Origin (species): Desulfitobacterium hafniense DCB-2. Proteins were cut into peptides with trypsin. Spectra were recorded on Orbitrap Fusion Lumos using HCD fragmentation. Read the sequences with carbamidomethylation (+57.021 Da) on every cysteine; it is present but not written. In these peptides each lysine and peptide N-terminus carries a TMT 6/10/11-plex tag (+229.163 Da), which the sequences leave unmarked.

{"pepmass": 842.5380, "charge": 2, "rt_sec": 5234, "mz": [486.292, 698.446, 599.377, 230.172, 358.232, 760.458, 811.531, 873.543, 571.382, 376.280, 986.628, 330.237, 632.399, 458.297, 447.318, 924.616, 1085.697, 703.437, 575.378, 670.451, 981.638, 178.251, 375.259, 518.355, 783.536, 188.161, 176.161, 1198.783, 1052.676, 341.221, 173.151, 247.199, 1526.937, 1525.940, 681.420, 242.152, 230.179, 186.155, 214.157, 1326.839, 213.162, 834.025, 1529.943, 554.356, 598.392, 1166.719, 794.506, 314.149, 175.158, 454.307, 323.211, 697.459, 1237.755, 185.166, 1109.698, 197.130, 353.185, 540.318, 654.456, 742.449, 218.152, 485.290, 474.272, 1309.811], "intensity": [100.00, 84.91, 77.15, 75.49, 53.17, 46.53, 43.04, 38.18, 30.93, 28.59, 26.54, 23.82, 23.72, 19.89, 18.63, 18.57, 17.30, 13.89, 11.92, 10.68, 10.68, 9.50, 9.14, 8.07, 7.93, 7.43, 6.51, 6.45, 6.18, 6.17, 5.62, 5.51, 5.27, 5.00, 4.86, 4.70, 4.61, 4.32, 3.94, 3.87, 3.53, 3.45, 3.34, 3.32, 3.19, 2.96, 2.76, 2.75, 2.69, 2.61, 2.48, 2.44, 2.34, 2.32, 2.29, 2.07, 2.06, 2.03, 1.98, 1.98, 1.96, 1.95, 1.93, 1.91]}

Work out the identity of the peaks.
185.166 (int. IV-CO) | 213.162 (int. IV) | 214.157 (int. QI-CO) | 230.172 (cleaved tag) | 242.152 (int. QI) | 330.237 (a1+) | 341.221 (int. QIV) | 358.232 (b1+) | 376.280 (y1+) | 447.318 (y2+) | 454.307 (int. QIVI) | 458.297 (a2+) | 486.292 (b2+) | 518.355 (y3+) | 571.382 (a3+) | 575.378 (y4+) | 599.377 (b3+) | 632.399 (y5+) | 670.451 (a4+) | 681.420 (b4-NH3+) | 698.446 (b4+) | 703.437 (y6+) | 760.458 (y7+) | 783.536 (a5+) | 794.506 (b5-NH3+) | 811.531 (b5+) | 834.025 (p-NH3++) | 873.543 (y8+) | 924.616 (b6+) | 981.638 (b7+) | 986.628 (y9+) | 1052.676 (b8+) | 1085.697 (y10+) | 1109.698 (b9+) | 1166.719 (b10+) | 1198.783 (y11+) | 1237.755 (b11+) | 1309.811 (y12-NH3+) | 1326.839 (y12+)

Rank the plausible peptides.
QQIVILGAGGAAK 0.99

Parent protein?
Shikimate dehydrogenase (NADP(+)) (aroE, B8FQ94), residues 142 to 154.